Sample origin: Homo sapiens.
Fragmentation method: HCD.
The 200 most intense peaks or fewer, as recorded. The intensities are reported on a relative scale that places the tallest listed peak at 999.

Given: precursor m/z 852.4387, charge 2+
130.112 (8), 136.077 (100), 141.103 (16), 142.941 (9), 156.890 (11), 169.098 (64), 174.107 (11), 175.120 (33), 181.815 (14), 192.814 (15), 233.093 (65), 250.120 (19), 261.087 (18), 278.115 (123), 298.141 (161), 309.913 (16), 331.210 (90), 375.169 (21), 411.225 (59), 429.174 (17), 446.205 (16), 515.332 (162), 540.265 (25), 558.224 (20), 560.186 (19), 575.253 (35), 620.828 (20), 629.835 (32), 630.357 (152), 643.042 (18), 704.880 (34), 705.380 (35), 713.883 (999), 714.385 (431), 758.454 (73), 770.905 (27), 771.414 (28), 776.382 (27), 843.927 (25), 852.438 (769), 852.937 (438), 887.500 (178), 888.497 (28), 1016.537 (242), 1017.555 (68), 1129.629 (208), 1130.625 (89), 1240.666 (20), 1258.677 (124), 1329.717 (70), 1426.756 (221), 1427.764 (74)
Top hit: YNPAELEEKDAIGVR (very strong)
Backbone bonds with an ion: 12 of 14
Neutral mass: 1702.863 Da
Order not shown by the fragments: A11-I12, G13-V14
Peaks accounted for:
136.08,Imm-Y
141.10,internal PA-CO
169.10,internal PA
175.12,y1
250.12,a2
261.09,b2-NH3
278.12,b2
298.14,internal PAE
331.21,y3
375.17,b3
411.23,internal PAEL
429.17,b4-NH3
446.21,b4
515.33,y5
540.27,internal PAELE
558.22,b5-NH3
575.25,b5
620.83,y11-H2O²⁺
629.84,y11²⁺
630.36,y6
704.88,y13-H2O²⁺
705.38,y13-NH3²⁺
713.88,y13²⁺
714.39,y13²⁺ isotope
758.45,y7
770.91,y14²⁺
771.41,y14²⁺ isotope
843.93,precursor-NH3²⁺
852.44,precursor²⁺
852.94,precursor²⁺ isotope
887.50,y8
888.50,y8 isotope
1016.54,y9
1129.63,y10
1130.63,y10 isotope
1240.67,y11-H2O
1258.68,y11
1329.72,y12
1426.76,y13
1427.76,y13 isotope